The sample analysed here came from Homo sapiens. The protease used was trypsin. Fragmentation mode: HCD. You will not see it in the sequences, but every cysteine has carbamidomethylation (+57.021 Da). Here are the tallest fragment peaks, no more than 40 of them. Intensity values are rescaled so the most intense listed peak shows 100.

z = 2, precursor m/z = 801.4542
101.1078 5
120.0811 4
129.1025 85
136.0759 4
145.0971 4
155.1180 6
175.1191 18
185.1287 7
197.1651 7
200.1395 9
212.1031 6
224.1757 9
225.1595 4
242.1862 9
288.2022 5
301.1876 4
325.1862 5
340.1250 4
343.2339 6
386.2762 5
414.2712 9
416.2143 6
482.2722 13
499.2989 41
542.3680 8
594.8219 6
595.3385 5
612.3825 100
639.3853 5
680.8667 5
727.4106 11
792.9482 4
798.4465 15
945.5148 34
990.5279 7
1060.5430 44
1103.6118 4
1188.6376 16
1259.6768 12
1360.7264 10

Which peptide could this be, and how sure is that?
#1 KLTAKDFADIPNLR (very high)

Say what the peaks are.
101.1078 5 a1
120.0811 4 imm F
129.1025 85 unknown
136.0759 4 unknown
145.0971 4 unknown
155.1180 6 unknown
175.1191 18 y1
185.1287 7 unknown
197.1651 7 unknown
200.1395 9 int(AK)
212.1031 6 int(PN)
224.1757 9 b2-H2O
225.1595 4 b2-NH3
242.1862 9 b2
288.2022 5 y2
301.1876 4 int(TAK)
325.1862 5 int(IPN)
340.1250 4 unknown
343.2339 6 b3
386.2762 5 a4
414.2712 9 b4
416.2143 6 int(TAKD)
482.2722 13 y4-NH3
499.2989 41 y4
542.3680 8 b5
594.8219 6 y10 2+
595.3385 5 unknown
612.3825 100 y5
639.3853 5 b6-H2O
680.8667 5 y12 2+
727.4106 11 y6
792.9482 4 precursor-NH3 2+
798.4465 15 y7
945.5148 34 y8
990.5279 7 b9
1060.5430 44 y9
1103.6118 4 b10
1188.6376 16 y10
1259.6768 12 y11
1360.7264 10 y12